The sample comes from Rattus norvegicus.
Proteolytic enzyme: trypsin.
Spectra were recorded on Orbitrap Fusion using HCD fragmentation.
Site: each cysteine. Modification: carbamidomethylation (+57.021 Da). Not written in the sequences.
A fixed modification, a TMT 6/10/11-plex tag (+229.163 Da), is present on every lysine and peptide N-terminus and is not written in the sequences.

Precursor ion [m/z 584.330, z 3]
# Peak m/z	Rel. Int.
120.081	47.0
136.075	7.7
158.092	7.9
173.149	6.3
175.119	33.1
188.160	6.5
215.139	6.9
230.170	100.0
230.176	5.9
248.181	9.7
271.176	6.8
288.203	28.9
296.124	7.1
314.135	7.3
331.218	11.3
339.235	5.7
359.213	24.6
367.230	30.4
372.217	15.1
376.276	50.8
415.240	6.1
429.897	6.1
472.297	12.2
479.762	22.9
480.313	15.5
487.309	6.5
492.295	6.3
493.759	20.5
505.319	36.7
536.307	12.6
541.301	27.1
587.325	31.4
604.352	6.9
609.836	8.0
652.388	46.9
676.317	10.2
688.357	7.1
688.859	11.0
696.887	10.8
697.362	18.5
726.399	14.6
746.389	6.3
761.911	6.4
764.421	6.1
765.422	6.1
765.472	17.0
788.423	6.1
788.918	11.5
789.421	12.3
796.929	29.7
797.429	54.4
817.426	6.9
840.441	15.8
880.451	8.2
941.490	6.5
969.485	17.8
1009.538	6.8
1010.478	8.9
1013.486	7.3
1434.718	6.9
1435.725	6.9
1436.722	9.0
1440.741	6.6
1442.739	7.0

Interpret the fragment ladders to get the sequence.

Precursor m/z 584.330, charge 3+, neutral mass 1749.968 Da.

Series: y; read from: C-terminus; start: water plus a proton (19.018):
y1 376.276: +357.258 = K(+229.16)
y2 505.319: +129.043 = E
y3 652.388: +147.069 = F
y4 765.472: +113.084 = L/I
The whole peptide (MH+) lies 985.50 above the last y ion, matching unidentified residues

Reading the b ions from the N-terminus, with a proton (1.007) as the start:
b1 359.213: +358.206 = E with the terminal +229.16
b2 472.297: +113.084 = L/I
b3 587.325: +115.028 = D

From b 587.325, y 765.472 and the neutral mass: 399.19 = unidentified residues

Sequence with mass gaps: ELD<gap 399.19>LFEK. Read L as L or I.

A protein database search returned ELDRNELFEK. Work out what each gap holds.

399.19 Da is RNE, whose residues add up to 399.187.
Calculated mass 1749.967 Da; observed 1749.968 Da.

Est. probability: 0.99
Identified fragments: 120.08 = imm(F), 230.17 = whole tag, 331.22 = a1, 359.21 = b1, 372.22 = b4²⁺, 376.28 = y1, 472.30 = b2, 487.31 = y2-H2O, 493.76 = b6²⁺, 505.32 = y2, 541.30 = b7-H2O²⁺, 587.33 = b3, 652.39 = y3, 688.36 = b9²⁺, 688.86 = b9²⁺ isotope, 696.89 = y9²⁺, 726.40 = b4-NH3, 765.47 = y4, 840.44 = b5-NH3, 969.49 = b6-NH3